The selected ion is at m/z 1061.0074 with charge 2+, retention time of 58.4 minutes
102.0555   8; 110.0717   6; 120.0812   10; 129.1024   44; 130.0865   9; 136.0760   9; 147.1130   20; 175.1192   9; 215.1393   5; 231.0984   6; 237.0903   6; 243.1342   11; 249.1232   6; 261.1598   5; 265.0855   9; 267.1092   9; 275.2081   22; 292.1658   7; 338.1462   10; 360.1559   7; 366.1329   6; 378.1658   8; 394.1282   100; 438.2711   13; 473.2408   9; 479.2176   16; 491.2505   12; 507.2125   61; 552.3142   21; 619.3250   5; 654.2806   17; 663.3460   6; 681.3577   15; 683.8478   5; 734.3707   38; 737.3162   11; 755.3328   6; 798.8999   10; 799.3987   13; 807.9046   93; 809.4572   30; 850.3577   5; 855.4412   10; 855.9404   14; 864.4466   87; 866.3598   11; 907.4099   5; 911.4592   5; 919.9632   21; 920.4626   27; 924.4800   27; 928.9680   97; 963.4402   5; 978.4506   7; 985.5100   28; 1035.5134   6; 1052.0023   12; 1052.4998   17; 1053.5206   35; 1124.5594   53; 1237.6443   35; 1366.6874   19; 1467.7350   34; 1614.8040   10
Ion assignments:
* 394.1282 = b(3)
* 928.9680 = y(15)^2
* 807.9046 = y(13)^2
* 864.4466 = y(14)^2
* 507.2125 = b(4)
* 1124.5594 = y(9)
* 129.1024 = y(1)-18
* 734.3707 = y(12)^2
* 1053.5206 = y(8)
* 1237.6443 = y(10)
* 1467.7350 = y(12)
* 809.4572 = y(6)
* 985.5100 = y(16)^2
* 924.4800 = y(7)
* 920.4626 = y(15)-17^2
* 275.2081 = y(2)
* 919.9632 = y(15)-18^2
* 552.3142 = y(4)
* 147.1130 = y(1)
* 1366.6874 = y(11)
* 1052.4998 = p-17^2
* 654.2806 = b(5)
* 479.2176 = a(4)
* 681.3577 = y(5)
* 855.9404 = y(14)-17^2
* 799.3987 = y(13)-17^2
* 438.2711 = y(3)
* 491.2505 = int ELFT
* 1052.0023 = p-18^2
* 866.3598 = b(7)-18
* 243.1342 = int LE
* 737.3162 = b(6)-18
* 798.8999 = y(13)-18^2
* 855.4412 = y(14)-18^2
* 120.0812 = imm(F)
* 1614.8040 = y(13)
* 130.0865 = y(1)-17
* 265.0855 = b(2)
* 136.0760 = imm(Y)
* 102.0555 = imm(E)
* 378.1658 = int FTE
* 292.1658 = int YK
* 360.1559 = int FTE-18
* 237.0903 = a(2)
* 1035.5134 = y(8)-18
* 755.3328 = b(6)
* 249.1232 = int FT
* 663.3460 = y(5)-18
* 231.0984 = int TE
* 366.1329 = a(3)
* 619.3250 = y(10)^2
* 215.1393 = int LE-28
* 683.8478 = y(11)^2
* 261.1598 = int LF
Possible sequences:
#1 C[+47.9847]LELFTELAEDKENYKK [90%]
Modified residues: trioxidation on C1 | Elemental formula: C92H145N21O34S | Calculated monoisotopic mass: 2119.9984 Da | Intensity explained: 95% | Source protein: Heat shock protein HSP 90-alpha (Hsp90aa1, P07901) | Protein positions: 421-437 | Taxon: Mus musculus | Observed mass: 2120.000 Da | Residues the ladder does not order: none

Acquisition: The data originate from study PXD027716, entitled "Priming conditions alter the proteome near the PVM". Organism(s): Mus musculus. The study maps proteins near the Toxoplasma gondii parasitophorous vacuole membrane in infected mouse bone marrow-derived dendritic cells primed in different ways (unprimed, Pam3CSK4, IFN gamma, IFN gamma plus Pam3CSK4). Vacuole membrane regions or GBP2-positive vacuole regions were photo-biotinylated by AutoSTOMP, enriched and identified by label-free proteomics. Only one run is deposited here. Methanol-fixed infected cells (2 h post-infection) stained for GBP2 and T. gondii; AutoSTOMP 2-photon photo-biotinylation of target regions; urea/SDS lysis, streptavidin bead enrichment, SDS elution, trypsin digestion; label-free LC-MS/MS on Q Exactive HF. Recorded for this sample: strain: T. gondii ME49 expressing GFP and luciferase; material: bone marrow-derived dendritic cells; treatment: Toxoplasma gondii infection; time: 2 h post-infection. Enzyme used for proteolysis: trypsin. Fragmentation by HCD; spectra measured on Q Exactive HF.